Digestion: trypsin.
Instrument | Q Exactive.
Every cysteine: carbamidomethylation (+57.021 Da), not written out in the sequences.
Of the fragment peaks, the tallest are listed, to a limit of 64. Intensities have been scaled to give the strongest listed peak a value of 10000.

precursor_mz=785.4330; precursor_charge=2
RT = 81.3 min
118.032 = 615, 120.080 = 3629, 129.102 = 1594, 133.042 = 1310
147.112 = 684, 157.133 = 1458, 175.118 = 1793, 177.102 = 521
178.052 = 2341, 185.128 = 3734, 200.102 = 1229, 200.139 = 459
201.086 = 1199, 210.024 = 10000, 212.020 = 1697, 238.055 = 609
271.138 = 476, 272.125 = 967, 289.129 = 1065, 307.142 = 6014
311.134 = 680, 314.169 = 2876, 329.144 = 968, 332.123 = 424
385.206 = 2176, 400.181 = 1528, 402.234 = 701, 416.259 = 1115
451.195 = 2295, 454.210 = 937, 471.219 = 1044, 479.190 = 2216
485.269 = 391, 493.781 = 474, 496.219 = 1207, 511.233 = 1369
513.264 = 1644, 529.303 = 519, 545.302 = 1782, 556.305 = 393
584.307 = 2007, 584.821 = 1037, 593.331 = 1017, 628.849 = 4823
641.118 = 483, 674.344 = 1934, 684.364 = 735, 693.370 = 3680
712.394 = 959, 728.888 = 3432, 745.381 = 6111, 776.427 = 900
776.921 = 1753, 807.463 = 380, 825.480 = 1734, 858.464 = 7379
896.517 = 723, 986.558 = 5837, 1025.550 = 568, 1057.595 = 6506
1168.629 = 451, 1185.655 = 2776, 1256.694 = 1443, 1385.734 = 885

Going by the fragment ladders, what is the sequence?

Since the precursor at m/z 785.4330 has charge 2+, its neutral mass is 1568.851 Da.

y series read C-terminus first; origin at water plus a proton (19.018):
y1 175.118: +156.100 = R
y3 416.259: +241.141 = a gap that could be L/I + Q
y4 545.302: +129.043 = E
y5 674.344: +129.042 = E
y6 745.381: +71.037 = A
y7 858.464: +113.083 = L/I
y8 986.558: +128.094 = K
y9 1057.595: +71.037 = A
y10 1185.655: +128.060 = Q
y11 1256.694: +71.039 = A
y12 1385.734: +129.040 = E
What is left from the last y ion to MH+: 184.12 = a gap that could be A + L/I

Stepping through the b ions from the N-terminus, beginning from a proton (1.007):
b2 185.128: +184.121 = a gap that could be A + L/I
b3 314.169: +129.041 = E
b4 385.206: +71.037 = A
b5 513.264: +128.058 = Q
b6 584.307: +71.043 = A
b7 712.394: +128.087 = K
b8 825.480: +113.086 = L/I
b9 896.517: +71.037 = A
b10 1025.550: +129.033 = E

The steps fix [184.121]EAQAKLAEE[241.141]R, where a mass stands for residues that they leave open. Each L may be isoleucine.

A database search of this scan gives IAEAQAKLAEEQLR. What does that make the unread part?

184.121 Da is IA, whose residues add up to 184.121.
241.141 Da is QL, whose residues add up to 241.143.
Total: 1568.852 Da calculated, 1568.851 Da from the precursor.

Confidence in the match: high, 99%
Matched peaks: 157.13 a2; 175.12 y1; 185.13 b2; 200.10 int AQ; 200.14 int AK; 201.09 int AE; 271.14 int AQA; 272.13 int AEA; 311.13 int EAQ-H2O; 314.17 b3; 329.14 int EAQ; 385.21 b4; 400.18 int AEAQ; 416.26 y3; 485.27 y8-NH3++; 493.78 y8++; 513.26 b5; 529.30 y9++; 545.30 y4; 556.31 a6; 584.31 b6; 584.82 y10-NH3++; 593.33 y10++; 628.85 y11++; 674.34 y5; 684.36 y12-H2O++; 693.37 y12++; 712.39 b7; 728.89 y13++; 745.38 y6; 776.43 parent-H2O++; 776.92 parent-NH3++; 807.46 b8-H2O; 825.48 b8; 858.46 y7; 896.52 b9; 986.56 y8; 1025.55 b10; 1057.60 y9; 1168.63 y10-NH3; 1185.66 y10; 1256.69 y11; 1385.73 y12